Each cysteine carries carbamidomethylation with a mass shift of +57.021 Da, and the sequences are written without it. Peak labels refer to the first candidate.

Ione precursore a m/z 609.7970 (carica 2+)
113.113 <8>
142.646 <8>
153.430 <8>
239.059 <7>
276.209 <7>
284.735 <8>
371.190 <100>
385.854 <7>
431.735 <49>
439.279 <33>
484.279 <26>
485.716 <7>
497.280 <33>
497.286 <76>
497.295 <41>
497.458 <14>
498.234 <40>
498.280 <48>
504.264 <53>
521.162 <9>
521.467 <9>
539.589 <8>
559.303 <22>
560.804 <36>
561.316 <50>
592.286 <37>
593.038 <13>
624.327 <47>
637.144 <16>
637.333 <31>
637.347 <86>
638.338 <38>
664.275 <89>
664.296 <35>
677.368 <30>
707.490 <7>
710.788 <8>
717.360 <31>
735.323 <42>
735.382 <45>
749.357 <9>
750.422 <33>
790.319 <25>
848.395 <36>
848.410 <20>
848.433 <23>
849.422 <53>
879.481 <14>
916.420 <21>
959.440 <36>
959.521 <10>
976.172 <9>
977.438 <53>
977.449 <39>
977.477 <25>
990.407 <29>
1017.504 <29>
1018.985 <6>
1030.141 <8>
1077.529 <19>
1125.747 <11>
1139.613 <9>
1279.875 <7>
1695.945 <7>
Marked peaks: 497.280 -> y5 | 664.275 -> y6 +S[Phospho] | 735.323 -> y7 +A | 848.395 -> y8 +L | 977.449 -> y9 +E | 371.190 -> b3 +LQE | 484.279 -> b4 +L | 916.420 -> b8 | 637.347 -> y7-H3PO4 | 750.422 -> y8-H3PO4 | 879.481 -> y9-H3PO4 | 959.440 -> y9-H2O | 504.264 -> y10-H3PO4^2+ | 624.327 -> b6-H3PO4 | 560.804 -> parent-H3PO4^2+
Suggested sequence: LQELAS[Phospho]PPAGR - 0.99
Modifications: phosphorylation on S6
Theoretical neutral mass: 1217.5806 Da
Bond coverage: 6 of 10
Order not fixed by the main ion series: L1-Q2, A9-R11

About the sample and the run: The material is from Homo sapiens. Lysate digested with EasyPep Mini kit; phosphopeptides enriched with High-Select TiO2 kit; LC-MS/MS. Sample details: strain: HEK293T; material: cell lysate; extract: TiO2 phosphopeptide enrichment. Enzyme: trypsin.